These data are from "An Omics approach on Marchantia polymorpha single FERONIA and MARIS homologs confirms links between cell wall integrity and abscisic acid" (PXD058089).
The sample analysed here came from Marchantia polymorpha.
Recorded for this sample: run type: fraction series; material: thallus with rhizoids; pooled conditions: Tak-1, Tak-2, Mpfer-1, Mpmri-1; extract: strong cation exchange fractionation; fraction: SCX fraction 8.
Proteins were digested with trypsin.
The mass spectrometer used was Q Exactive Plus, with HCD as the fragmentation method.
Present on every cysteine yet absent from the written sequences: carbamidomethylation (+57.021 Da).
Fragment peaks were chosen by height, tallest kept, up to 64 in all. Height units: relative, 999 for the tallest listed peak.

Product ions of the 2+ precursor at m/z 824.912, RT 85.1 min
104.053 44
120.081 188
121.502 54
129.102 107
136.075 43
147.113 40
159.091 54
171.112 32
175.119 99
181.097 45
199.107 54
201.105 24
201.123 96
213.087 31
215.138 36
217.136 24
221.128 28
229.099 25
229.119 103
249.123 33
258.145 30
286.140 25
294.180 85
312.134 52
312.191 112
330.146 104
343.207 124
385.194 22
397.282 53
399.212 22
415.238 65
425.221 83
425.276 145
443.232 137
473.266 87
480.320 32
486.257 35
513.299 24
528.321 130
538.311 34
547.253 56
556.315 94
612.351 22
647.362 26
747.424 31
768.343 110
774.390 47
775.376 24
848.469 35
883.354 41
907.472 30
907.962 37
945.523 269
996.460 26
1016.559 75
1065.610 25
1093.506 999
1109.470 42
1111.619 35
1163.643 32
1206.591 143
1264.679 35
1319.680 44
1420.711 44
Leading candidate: MPTLLPIDYACAQR (99%)
Modified residues: only the fixed ones | Molecular formula: C72H117N19O21S2 | Bonds covered: 7 of 13 | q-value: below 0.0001
Fragment assignments: 104.053 immonium M; 136.075 immonium Y; 171.112 int(PT-CO); 175.119 y1; 181.097 int(PT-H2O); 199.107 int(PT); 201.105 a2; 215.138 int(TL); 229.099 b2; 294.180 int(PTL-H2O); 312.134 b3-H2O; 312.191 int(PTL); 330.146 b3; 415.238 a4; 425.221 b4-H2O; 425.276 int(PTLL); 443.232 b4; 528.321 a5; 538.311 b5-H2O; 547.253 y9²⁺; 556.315 b5; 768.343 y6; 996.460 y8; 1093.506 y9; 1206.591 y10; 1319.680 y11; 1420.711 y12
Apparently also in the isolation window: VETGVIKPGMVVTFAPTGLTTEVK (3+, m/z 825.46): 147.113 y1; 229.119 b2; 486.257 b5; 747.424 y7; 848.469 y8; 945.523 y9; 1016.559 y10; 1111.619 b11; 1264.679 y12